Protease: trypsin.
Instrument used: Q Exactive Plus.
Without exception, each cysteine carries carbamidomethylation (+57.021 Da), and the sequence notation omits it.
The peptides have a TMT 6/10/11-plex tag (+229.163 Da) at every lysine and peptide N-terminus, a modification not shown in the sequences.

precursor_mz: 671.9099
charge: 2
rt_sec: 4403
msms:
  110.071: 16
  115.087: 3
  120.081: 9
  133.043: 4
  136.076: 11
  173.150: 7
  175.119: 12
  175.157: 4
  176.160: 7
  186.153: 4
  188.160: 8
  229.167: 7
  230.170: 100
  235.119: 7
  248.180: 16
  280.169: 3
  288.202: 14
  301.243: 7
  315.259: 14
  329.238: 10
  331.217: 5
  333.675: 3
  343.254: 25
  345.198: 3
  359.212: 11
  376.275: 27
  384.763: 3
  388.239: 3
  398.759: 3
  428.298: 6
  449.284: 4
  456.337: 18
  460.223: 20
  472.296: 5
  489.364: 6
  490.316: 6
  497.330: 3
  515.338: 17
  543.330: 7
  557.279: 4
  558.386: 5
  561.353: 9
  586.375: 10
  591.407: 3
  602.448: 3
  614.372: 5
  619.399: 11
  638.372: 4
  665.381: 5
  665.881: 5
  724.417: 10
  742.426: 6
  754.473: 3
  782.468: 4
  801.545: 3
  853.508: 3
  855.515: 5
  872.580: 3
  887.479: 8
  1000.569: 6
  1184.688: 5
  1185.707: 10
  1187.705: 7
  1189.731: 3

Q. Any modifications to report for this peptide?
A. No, nothing to report.

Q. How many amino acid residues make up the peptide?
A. Residue count: 7.

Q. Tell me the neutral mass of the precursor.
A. Neutral mass = 2 × (m/z − 1.00728) = 1341.805 Da.

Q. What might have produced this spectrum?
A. LLYYANK (confident, 99%)

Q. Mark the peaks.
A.
* 376.28 = y1
* 490.32 = y2
* 561.35 = y3
* 724.42 = y4
* 887.48 = y5
* 1000.57 = y6
* 343.25 = b1
* 456.34 = b2
* 619.40 = b3
* 782.47 = b4
* 853.51 = b5
* 315.26 = a1
* 591.41 = a3
* 754.47 = a4
* 136.08 = immonium Y
* 230.17 = cleaved tag